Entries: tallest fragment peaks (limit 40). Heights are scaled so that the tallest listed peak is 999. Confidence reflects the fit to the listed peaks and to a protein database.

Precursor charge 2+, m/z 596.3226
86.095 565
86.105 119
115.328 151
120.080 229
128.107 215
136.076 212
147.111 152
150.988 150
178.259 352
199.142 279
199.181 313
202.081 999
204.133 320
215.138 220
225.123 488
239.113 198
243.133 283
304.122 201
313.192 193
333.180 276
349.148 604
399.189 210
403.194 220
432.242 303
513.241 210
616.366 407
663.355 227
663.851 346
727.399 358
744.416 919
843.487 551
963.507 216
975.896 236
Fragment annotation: y1 +K (147.111) | y2 +G (204.133) | y3 +E (333.180) | y4 +V (432.242) | y6 +AL (616.366) | y7 +Q (744.416) | y8 +V (843.487) | b2 +SN (202.081) | b3 +F (349.148) | y7-NH3 (727.399) | Imm-L/I (86.095) | Imm-F (120.080)
Matches: {"SNFVQALVEGK": "99%"}
Monoisotopic mass: 1190.6295 Da
Mass error: +0.9 ppm
Intensity explained: 53%
Bonds covered: 8 of 10
Order taken from the database: S1-N2, A6-L7

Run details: Experimental condition: organism: Saccharomyces cerevisiae. Proteolysis: trypsin. Ion dissociation was performed by HCD.